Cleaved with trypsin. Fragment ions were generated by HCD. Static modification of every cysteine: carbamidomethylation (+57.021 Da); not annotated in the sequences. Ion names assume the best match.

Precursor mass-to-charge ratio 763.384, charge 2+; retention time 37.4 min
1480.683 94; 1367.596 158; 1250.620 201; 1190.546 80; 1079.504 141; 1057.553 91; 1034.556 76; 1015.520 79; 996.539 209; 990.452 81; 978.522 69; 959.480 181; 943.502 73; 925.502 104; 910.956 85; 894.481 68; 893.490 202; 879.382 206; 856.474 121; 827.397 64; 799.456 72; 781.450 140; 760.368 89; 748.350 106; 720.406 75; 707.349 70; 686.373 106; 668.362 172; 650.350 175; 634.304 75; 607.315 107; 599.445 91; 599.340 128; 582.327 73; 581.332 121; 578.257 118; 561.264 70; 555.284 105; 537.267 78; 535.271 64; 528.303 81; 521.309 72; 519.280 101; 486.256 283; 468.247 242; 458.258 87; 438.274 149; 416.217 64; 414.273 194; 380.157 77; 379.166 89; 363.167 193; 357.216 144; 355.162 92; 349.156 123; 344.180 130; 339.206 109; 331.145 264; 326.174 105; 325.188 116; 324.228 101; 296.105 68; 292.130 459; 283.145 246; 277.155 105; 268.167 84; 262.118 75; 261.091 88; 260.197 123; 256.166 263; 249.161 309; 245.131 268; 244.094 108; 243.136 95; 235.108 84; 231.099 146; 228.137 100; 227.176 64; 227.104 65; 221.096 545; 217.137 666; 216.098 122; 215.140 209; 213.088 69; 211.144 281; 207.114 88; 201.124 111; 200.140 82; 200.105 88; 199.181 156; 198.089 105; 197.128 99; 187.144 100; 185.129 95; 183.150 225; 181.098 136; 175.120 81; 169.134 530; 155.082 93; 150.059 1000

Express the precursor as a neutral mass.
1524.753 Da. Working: subtract the proton mass 1.00728 from the m/z, then multiply by 2.

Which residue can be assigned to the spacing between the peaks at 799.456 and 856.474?
A difference of 57.018 is observed; it matches glycine (G), residue mass 57.021.

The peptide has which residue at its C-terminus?
M (methionine).

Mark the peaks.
[(150.059, "y1 +M"), (221.096, "y2 +A"), (349.156, "y3 +Q"), (256.166, "b3 +AAL"), (357.216, "b4 +T"), (486.256, "b5 +E"), (599.340, "b6 +L"), (686.373, "b7 +S"), (799.456, "b8 +L"), (856.474, "b9 +G"), (943.502, "b10 +S"), (331.145, "y3-H2O"), (339.206, "b4-H2O"), (468.247, "b5-H2O"), (581.332, "b6-H2O"), (668.362, "b7-H2O"), (781.450, "b8-H2O"), (925.502, "b10-H2O"), (996.539, "b11-H2O"), (458.258, "a5"), (198.089, "int. GSA-H2O"), (216.098, "int. GSA"), (326.174, "int. LTE-H2O"), (344.180, "int. LTE"), (363.167, "int. AYQ")]

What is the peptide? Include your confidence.
AALTELSLGSAYQAM
ID confidence: 99%
Close rivals: none in contention

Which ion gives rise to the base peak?
m/z 150.059 is due to y1, that is, the last residue (M), charge 1+.